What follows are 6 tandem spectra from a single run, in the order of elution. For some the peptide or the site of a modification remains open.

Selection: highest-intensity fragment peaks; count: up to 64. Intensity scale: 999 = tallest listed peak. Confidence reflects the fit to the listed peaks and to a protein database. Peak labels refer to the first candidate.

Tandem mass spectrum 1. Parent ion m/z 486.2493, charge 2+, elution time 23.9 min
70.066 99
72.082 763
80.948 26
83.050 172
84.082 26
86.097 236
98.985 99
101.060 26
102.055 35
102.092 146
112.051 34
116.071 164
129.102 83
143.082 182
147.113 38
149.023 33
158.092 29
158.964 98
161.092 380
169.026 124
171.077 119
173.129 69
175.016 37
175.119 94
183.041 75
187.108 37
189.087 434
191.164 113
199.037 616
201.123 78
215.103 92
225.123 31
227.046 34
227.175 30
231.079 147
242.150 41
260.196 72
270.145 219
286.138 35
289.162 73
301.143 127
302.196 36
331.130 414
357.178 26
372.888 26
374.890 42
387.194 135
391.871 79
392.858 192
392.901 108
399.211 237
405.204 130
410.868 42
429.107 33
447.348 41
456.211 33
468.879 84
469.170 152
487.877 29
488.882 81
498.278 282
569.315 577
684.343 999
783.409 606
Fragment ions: nothing assigned
Possible identities: unknown

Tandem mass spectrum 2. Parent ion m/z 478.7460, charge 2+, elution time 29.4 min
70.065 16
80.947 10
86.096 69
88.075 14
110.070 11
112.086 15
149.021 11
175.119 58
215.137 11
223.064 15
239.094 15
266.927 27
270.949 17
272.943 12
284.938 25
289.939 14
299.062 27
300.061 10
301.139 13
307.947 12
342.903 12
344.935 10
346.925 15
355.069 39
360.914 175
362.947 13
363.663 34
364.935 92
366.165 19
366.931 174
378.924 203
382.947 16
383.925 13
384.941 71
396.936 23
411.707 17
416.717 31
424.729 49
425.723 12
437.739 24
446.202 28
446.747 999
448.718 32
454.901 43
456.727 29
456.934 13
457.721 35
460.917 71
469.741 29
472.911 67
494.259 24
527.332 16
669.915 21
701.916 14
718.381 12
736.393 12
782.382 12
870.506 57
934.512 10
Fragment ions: nothing assigned
Possible identities: none found

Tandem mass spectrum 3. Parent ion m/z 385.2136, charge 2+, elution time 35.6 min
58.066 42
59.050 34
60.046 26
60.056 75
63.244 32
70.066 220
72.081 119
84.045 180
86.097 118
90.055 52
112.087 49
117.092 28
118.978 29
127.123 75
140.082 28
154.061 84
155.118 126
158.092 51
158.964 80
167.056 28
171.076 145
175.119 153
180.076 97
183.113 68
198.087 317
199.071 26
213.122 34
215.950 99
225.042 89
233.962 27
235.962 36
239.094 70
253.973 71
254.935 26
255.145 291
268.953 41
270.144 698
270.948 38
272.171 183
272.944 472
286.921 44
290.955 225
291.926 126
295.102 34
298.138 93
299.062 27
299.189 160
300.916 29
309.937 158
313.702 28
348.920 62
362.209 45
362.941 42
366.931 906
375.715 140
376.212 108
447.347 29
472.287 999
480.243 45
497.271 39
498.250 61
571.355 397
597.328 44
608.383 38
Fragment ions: 175.119 (y1 +R), 272.171 (y2 +P), 472.287 (y4 +SI), 298.138 (b3 +APQ(+0.98)), 498.250 (b5 +SI), 158.092 (y1-NH3), 255.145 (y2-NH3), 480.243 (b5-H2O), 270.144 (a3), 376.212 (precursor-H2O^2+), 70.066 (imm. P), 86.097 (imm. L/I), 112.087 (imm. R-NH3)
Possible identities: {"APQ(+0.98)SIPR": "75%"}

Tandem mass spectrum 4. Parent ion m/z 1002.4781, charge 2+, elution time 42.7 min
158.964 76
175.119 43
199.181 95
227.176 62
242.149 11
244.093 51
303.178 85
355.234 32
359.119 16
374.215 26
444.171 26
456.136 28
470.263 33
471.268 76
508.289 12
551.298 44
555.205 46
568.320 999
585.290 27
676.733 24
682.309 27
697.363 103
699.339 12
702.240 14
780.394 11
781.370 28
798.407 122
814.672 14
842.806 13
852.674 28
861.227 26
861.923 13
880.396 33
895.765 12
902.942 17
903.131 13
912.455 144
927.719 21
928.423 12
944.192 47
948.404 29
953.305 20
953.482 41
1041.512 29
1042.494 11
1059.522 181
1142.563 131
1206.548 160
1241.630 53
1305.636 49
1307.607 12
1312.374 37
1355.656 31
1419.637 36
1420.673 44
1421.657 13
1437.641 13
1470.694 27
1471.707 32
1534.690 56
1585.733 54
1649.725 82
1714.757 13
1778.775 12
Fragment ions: 175.119 (y1 +R), 303.178 (y3 +GA), 374.215 (y4 +A), 471.268 (y5 +P), 568.320 (y6 +P), 697.363 (y7 +E), 912.455 (y9 +NT), 1059.522 (y10 +F), 1305.636 (y12 +VM(+15.99)), 1534.690 (y14 +N(+0.98)N), 1649.725 (y15 +D), 227.176 (b2 +LL), 355.234 (b3 +Q), 470.263 (b4 +D), 585.290 (b5 +N(+0.98)), 699.339 (b6 +N), 798.407 (b7 +V), 1206.548 (b10 +M(+15.99)FN), 1307.607 (b11 +T), 551.298 (y6-NH3), 1041.512 (y10-H2O), 1042.494 (y10-NH3), 1142.563 (y11-CH4SO), 1241.630 (y12-CH4SO), 1470.694 (y14-CH4SO), 1585.733 (y15-CH4SO), 880.396 (y16-H2O^2+), 682.309 (b6-NH3), 780.394 (b7-H2O), 781.370 (b7-NH3), 199.181 (a2), 242.149 (internal LQ), 244.093 (internal QD), 359.119 (internal QDN(+0.98)), 444.171 (internal DN(+0.98)NV), 1471.707 (y14-CH4SO isotope)
Possible identities: {"LLQDN(+0.98)NVM(+15.99)FNTEPPAGAR": "80%", "LLQDNN(+0.98)VM(+15.99)FNTEPPAGAR": "20%"}

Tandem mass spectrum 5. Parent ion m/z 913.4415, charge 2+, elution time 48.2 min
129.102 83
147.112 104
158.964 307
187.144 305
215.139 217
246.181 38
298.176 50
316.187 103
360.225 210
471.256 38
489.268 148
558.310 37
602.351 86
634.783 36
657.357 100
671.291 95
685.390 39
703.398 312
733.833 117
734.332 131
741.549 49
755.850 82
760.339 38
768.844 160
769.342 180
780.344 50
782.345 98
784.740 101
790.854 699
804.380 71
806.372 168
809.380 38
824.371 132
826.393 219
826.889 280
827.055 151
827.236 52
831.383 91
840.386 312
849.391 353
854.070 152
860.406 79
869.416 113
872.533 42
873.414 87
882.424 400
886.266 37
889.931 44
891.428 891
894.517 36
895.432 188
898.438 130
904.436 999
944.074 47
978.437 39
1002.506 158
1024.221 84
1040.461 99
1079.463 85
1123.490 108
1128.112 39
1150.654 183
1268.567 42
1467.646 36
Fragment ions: 147.112 (y1 +K), 246.181 (y2 +V), 360.225 (y3 +N), 489.268 (y4 +E), 602.351 (y5 +I), 703.398 (y6 +T), 1002.506 (y9 +PSD), 1268.567 (y11 +VE(+37.95)), 634.783 (y11^2+), 755.850 (y13^2+ +LE), 806.372 (y14^2+ +T), 215.139 (b2 +TI), 316.187 (b3 +T), 558.310 (b5 +LE), 824.371 (b7 +VE(+37.95)), 1123.490 (b10 +PSD), 129.102 (y1-H2O), 471.256 (y4-H2O), 685.390 (y6-H2O), 298.176 (b3-H2O), 187.144 (a2), 904.436 (precursor-H2O^2+)
Possible identities: {"TITLEVEPSDTIENVK with a calcium ion in place of two protons (+37.947 Da) (unlocalised)": "90%"}

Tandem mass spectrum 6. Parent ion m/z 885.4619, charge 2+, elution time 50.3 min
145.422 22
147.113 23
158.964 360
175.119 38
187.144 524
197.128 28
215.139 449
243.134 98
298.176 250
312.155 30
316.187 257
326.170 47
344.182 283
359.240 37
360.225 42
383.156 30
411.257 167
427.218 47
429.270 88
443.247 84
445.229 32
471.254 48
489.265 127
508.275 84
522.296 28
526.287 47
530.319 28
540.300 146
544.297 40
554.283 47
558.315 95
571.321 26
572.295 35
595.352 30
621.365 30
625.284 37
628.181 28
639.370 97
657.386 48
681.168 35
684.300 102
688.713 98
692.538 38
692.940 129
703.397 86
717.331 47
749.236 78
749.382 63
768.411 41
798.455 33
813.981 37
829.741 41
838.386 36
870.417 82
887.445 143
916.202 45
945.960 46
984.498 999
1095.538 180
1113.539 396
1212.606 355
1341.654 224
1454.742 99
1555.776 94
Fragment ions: 147.113 (y1 +K), 360.225 (y3 +NV), 489.265 (y4 +E), 703.397 (y6 +TI), 887.445 (y8 +S(-18.01)D), 984.498 (y9 +P), 1113.539 (y10 +E), 1212.606 (y11 +V), 1341.654 (y12 +E), 1454.742 (y13 +L), 1555.776 (y14 +T), 215.139 (b2 +TI), 316.187 (b3 +T), 429.270 (b4 +L), 558.315 (b5 +E), 657.386 (b6 +V), 471.254 (y4-H2O), 870.417 (y8-NH3), 1095.538 (y10-H2O), 197.128 (b2-H2O), 298.176 (b3-H2O), 411.257 (b4-H2O), 540.300 (b5-H2O), 639.370 (b6-H2O), 768.411 (b7-H2O), 187.144 (a2), 530.319 (a5), 243.134 (internal LE), 326.170 (internal VEP), 344.182 (internal TLE), 383.156 (internal PS(-18.01)DT), 443.247 (internal TLEV), 625.284 (internal PS(-18.01)DTIE)
Possible identities: {"TITLEVEPS(-18.01)DTIENVK": "55%", "TITLEVEPSD(-18.01)TIENVK": "35%"}

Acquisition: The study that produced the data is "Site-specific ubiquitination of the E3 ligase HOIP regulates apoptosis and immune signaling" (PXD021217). organism=Homo sapiens. Linear TUBE pulldown from HEK293T lysates, SDS-PAGE with silver staining, HOIP band and above excised, in-gel trypsin digestion; nanoLC C18 1 h gradient on Q Exactive Plus, data-dependent top12 HCD. Sample details: strain: HEK293T; material: cells; extract: GST-linear TUBE pulldown, in-gel tryptic digest. Protein digestion was performed with trypsin. Tandem mass spectra were obtained by HCD.